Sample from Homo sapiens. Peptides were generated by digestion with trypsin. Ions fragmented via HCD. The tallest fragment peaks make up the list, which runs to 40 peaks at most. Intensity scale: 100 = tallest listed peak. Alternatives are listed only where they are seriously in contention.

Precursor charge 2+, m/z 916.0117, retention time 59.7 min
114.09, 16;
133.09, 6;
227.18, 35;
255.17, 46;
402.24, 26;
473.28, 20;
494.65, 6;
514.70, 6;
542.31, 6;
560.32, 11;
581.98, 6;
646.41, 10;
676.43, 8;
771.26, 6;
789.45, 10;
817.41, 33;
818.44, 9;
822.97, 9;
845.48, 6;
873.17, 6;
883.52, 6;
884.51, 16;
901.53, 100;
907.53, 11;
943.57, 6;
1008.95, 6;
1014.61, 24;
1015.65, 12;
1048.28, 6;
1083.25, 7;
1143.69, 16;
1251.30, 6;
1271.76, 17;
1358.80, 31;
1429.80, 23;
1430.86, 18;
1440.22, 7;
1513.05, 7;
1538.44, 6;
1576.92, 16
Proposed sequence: [+42.0106]-VLFASQEIPASPFRVK
Confidence: confident
Modifications: acetylation on the N-terminus
Formula: C86H135N21O23
Calculated mass: 1830.0040 Da
Mass error: +2.7 ppm
Source protein: Filamin-B (FLNB, O75369)
Organism: Homo sapiens
Neutral mass: 1830.009 Da
Order not shown by the fragments: Q6-E7, P9-S11, P12-K16
Fragment assignments: {"646.41": "y5", "901.53": "y8 +PAS", "1014.61": "y9 +I", "1429.80": "y13", "845.48": "y15++ +LF", "255.17": "b2 +[+42.0106]-VL", "402.24": "b3 +F", "473.28": "b4 +A", "560.32": "b5 +S", "817.41": "b7 +QE", "883.52": "y8-H2O", "884.51": "y8-NH3", "114.09": "a1", "227.18": "a2"}